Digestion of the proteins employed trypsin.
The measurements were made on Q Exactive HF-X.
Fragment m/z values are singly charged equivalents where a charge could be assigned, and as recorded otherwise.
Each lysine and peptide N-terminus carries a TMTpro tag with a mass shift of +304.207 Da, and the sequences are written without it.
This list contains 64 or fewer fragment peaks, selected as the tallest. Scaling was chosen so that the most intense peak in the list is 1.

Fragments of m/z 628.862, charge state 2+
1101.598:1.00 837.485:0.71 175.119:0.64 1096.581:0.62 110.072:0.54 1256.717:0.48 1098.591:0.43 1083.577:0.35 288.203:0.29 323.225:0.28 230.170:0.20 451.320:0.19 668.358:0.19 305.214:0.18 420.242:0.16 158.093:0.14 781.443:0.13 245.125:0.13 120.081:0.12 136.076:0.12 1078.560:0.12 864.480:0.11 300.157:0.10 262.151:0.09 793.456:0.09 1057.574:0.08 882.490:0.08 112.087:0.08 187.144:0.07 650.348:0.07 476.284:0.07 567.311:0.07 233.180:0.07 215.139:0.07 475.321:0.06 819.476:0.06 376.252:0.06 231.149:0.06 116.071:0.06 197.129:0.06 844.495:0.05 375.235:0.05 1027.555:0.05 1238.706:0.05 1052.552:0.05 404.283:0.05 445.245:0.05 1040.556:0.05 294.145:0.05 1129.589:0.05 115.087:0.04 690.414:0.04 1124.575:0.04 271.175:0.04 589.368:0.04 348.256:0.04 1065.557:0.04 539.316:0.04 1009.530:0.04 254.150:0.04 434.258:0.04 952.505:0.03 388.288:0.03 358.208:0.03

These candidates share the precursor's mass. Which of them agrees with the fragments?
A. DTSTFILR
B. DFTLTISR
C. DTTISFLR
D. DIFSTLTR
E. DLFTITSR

B, i.e. DFTLTISR.

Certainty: 99%
Fragment assignments: 112.09: R-NH3 immonium, 120.08: F immonium, 158.09: y1-NH3, 175.12: y1, 245.13: y2-NH3, 262.15: y2, 305.21: cleaved tag, 358.21: y3-NH3, 375.24: y3, 420.24: b1, 476.28: y4, 539.32: a2, 567.31: b2, 589.37: y5, 650.35: b3-H2O, 668.36: b3, 690.41: y6, 781.44: b4, 819.48: y7-H2O, 837.49: y7, 864.48: b5-H2O, 882.49: b5, 1256.72: parent